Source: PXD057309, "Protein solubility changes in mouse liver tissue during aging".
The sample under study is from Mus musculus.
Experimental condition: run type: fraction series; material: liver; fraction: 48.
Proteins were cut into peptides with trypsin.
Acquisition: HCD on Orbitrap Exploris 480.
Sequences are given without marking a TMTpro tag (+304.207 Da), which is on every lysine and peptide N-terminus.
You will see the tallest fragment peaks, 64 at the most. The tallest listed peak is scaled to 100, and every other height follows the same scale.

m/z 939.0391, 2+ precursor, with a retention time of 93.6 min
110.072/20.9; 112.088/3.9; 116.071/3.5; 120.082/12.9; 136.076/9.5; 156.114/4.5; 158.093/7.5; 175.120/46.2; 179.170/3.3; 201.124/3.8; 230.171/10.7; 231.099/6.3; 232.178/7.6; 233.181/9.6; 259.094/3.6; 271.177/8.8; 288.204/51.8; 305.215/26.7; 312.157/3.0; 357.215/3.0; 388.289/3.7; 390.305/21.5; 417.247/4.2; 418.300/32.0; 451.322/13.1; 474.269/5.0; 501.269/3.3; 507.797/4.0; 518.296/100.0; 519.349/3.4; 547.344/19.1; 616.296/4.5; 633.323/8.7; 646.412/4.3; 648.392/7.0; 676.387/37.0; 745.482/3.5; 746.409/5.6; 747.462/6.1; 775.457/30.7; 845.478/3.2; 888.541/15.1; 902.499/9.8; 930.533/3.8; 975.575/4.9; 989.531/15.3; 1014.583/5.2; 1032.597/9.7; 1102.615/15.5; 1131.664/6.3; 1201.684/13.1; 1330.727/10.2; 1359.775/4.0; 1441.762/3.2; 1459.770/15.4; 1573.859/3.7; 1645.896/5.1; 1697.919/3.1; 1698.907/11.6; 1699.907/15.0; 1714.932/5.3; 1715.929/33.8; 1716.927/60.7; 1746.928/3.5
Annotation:
ion	m/z
Imm-R-NH3	112.088
y1-NH3	158.093
y1	175.120
int(LS)	201.124
int(TE)	231.099
int(EE)	259.094
y2-NH3	271.177
y2	288.204
tag ion	305.215
int(VLSG)	357.215
a1	390.305
y3	417.247
b1	418.300
y4-NH3	501.269
y4	518.296
a2	519.349
b2	547.344
y5-NH3	616.296
y5	633.323
a3	648.392
b3	676.387
y6	746.409
a4	747.462
b4	775.457
y7	845.478
b5	888.541
y8	902.499
b6	975.575
y9	989.531
b7-H2O	1014.583
b7	1032.597
y10	1102.615
b8	1131.664
y11	1201.684
y12	1330.727
b10	1359.775
y13-H2O	1441.762
y13	1459.770
Interpretation: IEEVLSGVLDTELR
ID confidence: almost certain
PTMs: only the fixed ones
Formula: C76[13C]7H142N18[15N]2O28
Calculated mass: 1876.0478 Da
Precursor mass error: +8.4 ppm
Bond coverage: 13 of 13
Source protein: Protein SON (Son, Q9QX47)
Position in protein: 65-78
Species: Mus musculus
Stretches of unproven order: none